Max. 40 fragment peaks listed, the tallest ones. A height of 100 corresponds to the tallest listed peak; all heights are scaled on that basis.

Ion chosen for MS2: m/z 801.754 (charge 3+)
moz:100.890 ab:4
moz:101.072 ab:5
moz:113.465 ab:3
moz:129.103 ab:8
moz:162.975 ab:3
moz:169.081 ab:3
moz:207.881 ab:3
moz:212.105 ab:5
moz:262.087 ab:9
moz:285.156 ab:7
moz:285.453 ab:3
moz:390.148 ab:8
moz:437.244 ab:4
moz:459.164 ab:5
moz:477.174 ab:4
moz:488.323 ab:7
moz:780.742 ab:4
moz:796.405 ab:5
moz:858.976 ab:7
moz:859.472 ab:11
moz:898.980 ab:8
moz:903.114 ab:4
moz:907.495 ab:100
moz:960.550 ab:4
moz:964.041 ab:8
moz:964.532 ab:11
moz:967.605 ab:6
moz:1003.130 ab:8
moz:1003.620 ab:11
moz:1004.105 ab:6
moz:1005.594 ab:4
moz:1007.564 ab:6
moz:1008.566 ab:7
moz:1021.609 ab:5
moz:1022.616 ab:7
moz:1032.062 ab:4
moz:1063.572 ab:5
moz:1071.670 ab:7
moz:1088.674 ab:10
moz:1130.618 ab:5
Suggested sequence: M(ox)NQSLPPLEQLEEKFDSLLR (confidence 90%)
Calculated mass: 2402.2152 Da
Bond coverage: 7 of 19
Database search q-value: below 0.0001
Residues the ladder does not order: M1-N2, P7-E12, E13-D16, S17-R20
Annotation:
- 101.072: immonium Q
- 262.087: b2
- 390.148: b3
- 437.244: PPLE internal
- 459.164: b4-H2O
- 477.174: b4
- 488.323: y4
- 858.976: y14++
- 859.472: y14++ 13C
- 898.980: y15-NH3++
- 907.495: y15++
- 964.041: y16++
- 1007.564: y8
- 1008.566: y8 13C

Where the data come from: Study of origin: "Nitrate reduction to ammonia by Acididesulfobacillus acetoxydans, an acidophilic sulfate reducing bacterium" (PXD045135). Derived from Acididesulfobacillus acetoxydans. Conditions of this sample: strain: DSM 29876; material: cells; medium: anoxic basal medium with glycerol and yeast extract; time: mid-exponential phase; treatment: nitrate as electron acceptor (20 mM nitrate). Enzymatic digestion was performed using trypsin. Fragmentation was carried out by HCD, with Orbitrap Exploris 480 as the instrument.